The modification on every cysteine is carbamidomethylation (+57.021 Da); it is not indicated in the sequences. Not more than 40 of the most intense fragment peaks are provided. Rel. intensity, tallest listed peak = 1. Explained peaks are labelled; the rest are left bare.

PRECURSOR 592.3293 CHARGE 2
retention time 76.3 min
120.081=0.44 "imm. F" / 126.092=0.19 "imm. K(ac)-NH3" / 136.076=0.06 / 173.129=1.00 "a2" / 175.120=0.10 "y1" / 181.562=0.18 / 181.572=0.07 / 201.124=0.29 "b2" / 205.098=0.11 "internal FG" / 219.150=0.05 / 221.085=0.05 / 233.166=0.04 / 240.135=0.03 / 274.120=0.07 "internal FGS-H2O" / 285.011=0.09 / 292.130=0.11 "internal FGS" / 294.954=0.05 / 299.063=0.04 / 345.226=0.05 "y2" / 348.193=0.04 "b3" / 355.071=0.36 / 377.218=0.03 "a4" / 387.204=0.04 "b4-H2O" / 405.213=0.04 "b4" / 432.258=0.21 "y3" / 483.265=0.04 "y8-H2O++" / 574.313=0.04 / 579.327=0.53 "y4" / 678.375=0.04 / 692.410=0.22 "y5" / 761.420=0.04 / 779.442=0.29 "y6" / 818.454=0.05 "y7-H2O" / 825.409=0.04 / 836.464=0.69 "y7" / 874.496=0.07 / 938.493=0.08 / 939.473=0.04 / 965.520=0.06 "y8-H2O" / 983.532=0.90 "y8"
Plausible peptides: {"SIFGSLFSK[Acetyl]R": "99%"}
Mods: acetylation on K9
Formula: C55H86N14O15
Mass error: +3.7 ppm
Cleavages seen: 8 of 9
Protein: GLC7-interacting protein 3 (GIP3, Q03016)
Taxon: Saccharomyces cerevisiae
Neutral mass: 1182.644 Da
Residues whose order the peaks leave open: S1-I2

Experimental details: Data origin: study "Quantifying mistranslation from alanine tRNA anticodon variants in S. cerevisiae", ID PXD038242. Source organism: Saccharomyces cerevisiae. Sample conditions: material: cells; medium: medium lacking leucine and uracil. Peptides were generated by digestion with trypsin. Spectra were recorded on Orbitrap Eclipse using HCD fragmentation.